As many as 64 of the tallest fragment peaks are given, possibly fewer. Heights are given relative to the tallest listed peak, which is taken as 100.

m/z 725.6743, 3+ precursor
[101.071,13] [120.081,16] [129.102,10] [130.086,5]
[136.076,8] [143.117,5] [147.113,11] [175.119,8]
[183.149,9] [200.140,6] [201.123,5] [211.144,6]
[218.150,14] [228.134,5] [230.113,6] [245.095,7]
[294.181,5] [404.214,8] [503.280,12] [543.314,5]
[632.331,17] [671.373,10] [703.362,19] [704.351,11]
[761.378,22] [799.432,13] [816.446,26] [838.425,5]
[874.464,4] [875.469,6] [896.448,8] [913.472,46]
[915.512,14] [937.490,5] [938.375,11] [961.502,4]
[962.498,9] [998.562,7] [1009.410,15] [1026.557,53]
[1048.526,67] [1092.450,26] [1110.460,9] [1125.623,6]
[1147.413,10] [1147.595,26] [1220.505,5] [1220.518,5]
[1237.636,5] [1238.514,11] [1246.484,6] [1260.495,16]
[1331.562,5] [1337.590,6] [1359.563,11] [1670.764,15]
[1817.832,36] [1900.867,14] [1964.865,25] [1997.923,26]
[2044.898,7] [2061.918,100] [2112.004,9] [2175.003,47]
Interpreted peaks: none made
Best match: unidentified
Neutral mass: 2174.001 Da

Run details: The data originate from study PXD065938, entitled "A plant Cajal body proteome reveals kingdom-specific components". Sample species: Nicotiana benthamiana. Experimental condition: material: leaf nuclear fractions and isolated Cajal bodies; extract: fluorescence-activated sorted nuclei and particles, crosslink reversed; method: label-free, Orbitrap Exploris 480, top20 HCD; pooled peak list. enzyme=trypsin. The software merged each recognised isotope cluster into one peak at charge 1.